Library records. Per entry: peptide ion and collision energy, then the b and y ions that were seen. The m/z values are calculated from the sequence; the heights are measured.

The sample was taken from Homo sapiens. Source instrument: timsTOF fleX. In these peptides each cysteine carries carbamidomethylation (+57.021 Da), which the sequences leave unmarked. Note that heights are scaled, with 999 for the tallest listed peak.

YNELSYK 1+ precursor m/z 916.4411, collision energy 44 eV
* 639.335 599 <y5>
* 607.272 621 <b5>
* 520.240 999 <b4>
* 510.292 855 <y4>
* 407.156 788 <b3>
* 397.208 777 <y3>

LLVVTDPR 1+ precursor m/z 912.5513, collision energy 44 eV
* 641.387 794 <b6>
* 526.360 123 <b5>
* 488.246 890 <y4>
* 425.312 972 <b4>
* 272.172 999 <y2>

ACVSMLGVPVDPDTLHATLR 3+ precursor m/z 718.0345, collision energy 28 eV
* 1692.808 23 <b16>
* 1334.706 99 <y12>
* 1138.585 89 <y10>
* 1129.538 104 <b11>
* 1023.558 139 <y9>
* 961.014 121 <y18(2+)>
* 911.480 195 <y17(2+)>
* 867.964 235 <y16(2+)>
* 818.390 197 <b8>
* 802.444 131 <y15(2+)>
* 745.902 139 <y14(2+)>
* 719.321 129 <b7>
* 717.391 159 <y13(2+)>
* 710.431 142 <y6>
* 667.857 999 <y12(2+)>
* 662.300 139 <b6>
* 597.347 61 <y5>
* 512.283 149 <y9(2+)>
* 460.288 119 <y4>
* 418.175 233 <b4>
* 406.243 164 <y7(2+)>
* 331.143 192 <b3>
* 232.075 139 <b2>

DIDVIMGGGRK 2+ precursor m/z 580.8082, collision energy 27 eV
* 932.498 181 <y9>
* 817.471 95 <y8>
* 718.403 809 <y7>
* 605.319 571 <y6>
* 556.298 542 <b5>
* 474.278 523 <y5>
* 443.214 238 <b4>
* 417.257 447 <y4>
* 344.145 999 <b3>

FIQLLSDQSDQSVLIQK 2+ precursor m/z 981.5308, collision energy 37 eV
* 1574.806 184 <b14>
* 1461.722 126 <b13>
* 1460.759 287 <y13>
* 1347.675 310 <y12>
* 1275.622 276 <b11>
* 1260.643 310 <y11>
* 1145.616 477 <y10>
* 1032.536 247 <b9>
* 1017.557 258 <y9>
* 945.504 419 <b8>
* 930.525 293 <y8>
* 817.445 63 <b7>
* 815.499 235 <y7>
* 702.419 551 <b6>
* 687.440 488 <y6>
* 615.386 304 <b5>
* 502.302 436 <b4>
* 501.340 459 <y4>
* 389.218 310 <b3>
* 388.255 333 <y3>
* 275.171 999 <y2>

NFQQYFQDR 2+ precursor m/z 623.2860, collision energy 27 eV
* 984.453 490 <y7>
* 856.395 999 <y6>
* 728.336 379 <y5>
* 681.299 379 <b5>
* 565.273 416 <y4>
* 518.236 740 <b4>
* 418.204 592 <y3>
* 390.177 786 <b3>
* 262.119 666 <b2>

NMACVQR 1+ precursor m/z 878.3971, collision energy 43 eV
* 764.354 469 <y6>
* 704.285 704 <b6>
* 633.314 721 <y5>
* 576.227 999 <b5>
* 477.158 739 <b4>

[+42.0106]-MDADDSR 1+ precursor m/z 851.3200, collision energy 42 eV
* 563.242 919 <y5>
* 377.178 757 <y3>
* 360.122 999 <b3>
* 262.151 464 <y2>

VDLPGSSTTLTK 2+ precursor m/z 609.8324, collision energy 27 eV
* 1119.589 516 <y11>
* 1004.562 475 <y10>
* 971.504 338 <b10>
* 891.478 999 <y9>
* 858.420 72 <b9>
* 794.425 72 <y8>
* 737.404 169 <y7>
* 650.372 346 <y6>
* 425.239 556 <b4>
* 361.245 564 <y3>
* 328.187 644 <b3>

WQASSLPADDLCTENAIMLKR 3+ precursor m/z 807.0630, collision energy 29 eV
* 1117.051 525 <y20(2+)>
* 1053.022 483 <y19(2+)>
* 1017.503 923 <y18(2+)>
* 973.987 440 <y17(2+)>
* 956.447 212 <b9>
* 930.471 737 <y16(2+)>
* 873.929 694 <y15(2+)>
* 673.330 305 <b6>
* 547.338 999 <y4>
* 386.182 508 <b3>

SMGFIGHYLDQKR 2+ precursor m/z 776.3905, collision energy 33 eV
* 1129.611 632 <y9>
* 893.397 999 <b8>
* 822.447 392 <y6>
* 431.272 455 <y3>
* 423.170 493 <b4>